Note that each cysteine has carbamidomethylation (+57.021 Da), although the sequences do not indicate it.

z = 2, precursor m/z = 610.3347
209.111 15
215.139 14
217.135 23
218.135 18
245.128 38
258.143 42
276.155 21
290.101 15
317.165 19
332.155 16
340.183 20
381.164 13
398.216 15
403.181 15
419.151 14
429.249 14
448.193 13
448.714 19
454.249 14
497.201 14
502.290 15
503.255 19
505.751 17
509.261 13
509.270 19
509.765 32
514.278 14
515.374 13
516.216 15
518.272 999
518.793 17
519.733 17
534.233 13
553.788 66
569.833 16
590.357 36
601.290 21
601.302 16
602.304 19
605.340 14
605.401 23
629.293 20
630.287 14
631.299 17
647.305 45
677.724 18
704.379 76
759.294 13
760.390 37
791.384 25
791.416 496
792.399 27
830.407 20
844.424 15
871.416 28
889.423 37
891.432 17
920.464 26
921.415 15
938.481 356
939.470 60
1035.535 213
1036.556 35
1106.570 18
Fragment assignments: 276.16 is y2, 704.38 is y6, 791.42 is y7, 938.48 is y8, 1035.54 is y9, 518.27 is y9^2, 1106.57 is y10, 553.79 is y10^2, 429.25 is b4, 631.30 is b6, 258.14 is y2-18, 920.46 is y8-18, 509.27 is y9-18^2, 217.14 is int. PF-28, 245.13 is int. PF, 403.18 is int. SDSL, 647.31 is int. PFSDSL
Best hit: LAPFSDSLIEK (almost certain, 99%)
Modified residues: none
Chemical formula: C56H90N12O18
Mass error: +4.3 ppm
Bonds covered: 7 of 10
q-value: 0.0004
Protein: Acetate--CoA ligase [ADP-forming] II subunit alpha (NEF87_005013, A0ABY6HYW5)
Organism: Candidatus Lokiarchaeum

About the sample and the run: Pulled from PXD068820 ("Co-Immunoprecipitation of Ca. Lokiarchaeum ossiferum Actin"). This one is from Candidatus Lokiarchaeum ossiferum. Mild formaldehyde crosslinking, detergent lysis, anti-Lokiactin or IgG magnetic-bead IP; on-bead LysC/trypsin digestion, C18 StageTips; nanoLC (Aurora C18, 60 min gradient) on timsTOF HT in DDA-PASEF mode; FragPipe label-free quantification. Experimental condition: material: formaldehyde-crosslinked cell lysate; treatment: IgG beads (control); extract: immunoprecipitation, on-bead digest. Digestion: trypsin. Instrument: timsTOF HT.